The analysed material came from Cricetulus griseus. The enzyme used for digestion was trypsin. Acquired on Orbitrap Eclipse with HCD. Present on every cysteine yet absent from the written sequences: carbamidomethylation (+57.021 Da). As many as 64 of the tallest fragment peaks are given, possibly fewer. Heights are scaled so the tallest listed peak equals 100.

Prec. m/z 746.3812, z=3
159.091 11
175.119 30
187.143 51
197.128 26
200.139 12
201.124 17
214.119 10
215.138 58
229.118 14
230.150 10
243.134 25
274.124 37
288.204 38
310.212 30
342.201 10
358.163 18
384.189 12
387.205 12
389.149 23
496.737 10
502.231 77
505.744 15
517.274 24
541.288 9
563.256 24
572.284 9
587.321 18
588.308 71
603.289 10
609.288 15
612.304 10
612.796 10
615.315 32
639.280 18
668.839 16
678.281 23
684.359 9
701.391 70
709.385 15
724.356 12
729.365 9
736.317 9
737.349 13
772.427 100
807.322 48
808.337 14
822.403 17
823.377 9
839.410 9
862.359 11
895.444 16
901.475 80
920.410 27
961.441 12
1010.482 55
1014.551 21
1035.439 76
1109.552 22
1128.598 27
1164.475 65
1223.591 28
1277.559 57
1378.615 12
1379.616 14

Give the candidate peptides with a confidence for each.
N[+0.9840]GTKPPLGEDVNLEAIANDLR (95%)

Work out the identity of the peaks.
175.119  y1 +R
288.204  y2 +L
517.274  y4 +ND
588.308  y5 +A
701.391  y6 +I
772.427  y7 +A
901.475  y8 +E
1014.551  y9 +L
1128.598  y10 +N
709.385  b7
895.444  b9 +GE
1010.482  b10 +D
505.744  b10 2+
1109.552  b11 +V
1223.591  b12 +N
612.304  b12 2+
668.839  b13 2+ +L
684.359  y6-NH3
342.201  y6-H2O 2+
384.189  b4-H2O
496.737  b10-H2O 2+
603.289  b12-H2O 2+
724.356  b14-H2O 2+
201.124  DL-CO internal
214.119  VN internal
215.138  LE-CO internal
229.118  DL internal
230.150  TK internal
243.134  LE internal
609.288  PPLGED internal

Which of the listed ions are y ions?
y1, y2, y4, y5, y6, y7, y8, y9 and y10.

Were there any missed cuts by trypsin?
No missed cleavages.

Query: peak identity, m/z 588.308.
The annotation at m/z 588.308 is y5, which stands for the last 5 residues (ANDLR), charge 1+.